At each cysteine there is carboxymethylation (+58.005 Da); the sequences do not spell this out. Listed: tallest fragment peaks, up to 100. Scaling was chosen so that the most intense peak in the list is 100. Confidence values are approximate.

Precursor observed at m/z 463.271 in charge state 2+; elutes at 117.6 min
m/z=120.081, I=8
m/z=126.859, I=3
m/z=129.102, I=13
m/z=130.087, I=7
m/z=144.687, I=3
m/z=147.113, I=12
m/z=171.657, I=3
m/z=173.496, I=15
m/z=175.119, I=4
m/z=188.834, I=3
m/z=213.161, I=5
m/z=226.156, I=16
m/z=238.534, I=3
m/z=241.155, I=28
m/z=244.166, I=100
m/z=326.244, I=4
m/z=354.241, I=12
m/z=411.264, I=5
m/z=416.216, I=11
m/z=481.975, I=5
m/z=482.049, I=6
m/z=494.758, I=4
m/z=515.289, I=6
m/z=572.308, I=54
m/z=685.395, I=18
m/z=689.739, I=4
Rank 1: [Formyl]-VLLGVGDPK
Reliability: 90%
Calculated monoisotopic mass: 924.5280 Da | Share of listed intensity explained: 83% | Bond coverage: 6 of 8 | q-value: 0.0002 | Protein match: Nucleolar protein 56 (NOP56, O00567) | Protein's organism: Homo sapiens | Precursor neutral mass: 924.527 Da | Residues the ladder does not order: V1-L2, G6-D7
Peak identities: 147.113 -> y1; 244.166 -> y2; 416.216 -> y4; 515.289 -> y5; 572.308 -> y6; 685.395 -> y7; 241.155 -> b2; 354.241 -> b3; 411.264 -> b4; 129.102 -> y1-H2O; 130.087 -> y1-NH3; 226.156 -> y2-H2O; 213.161 -> a2; 326.244 -> a3

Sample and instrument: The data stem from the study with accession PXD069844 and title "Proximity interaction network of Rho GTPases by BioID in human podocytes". Taxonomy: Homo sapiens. Proteins were subjected to digestion with trypsin. Instrument | Orbitrap Fusion.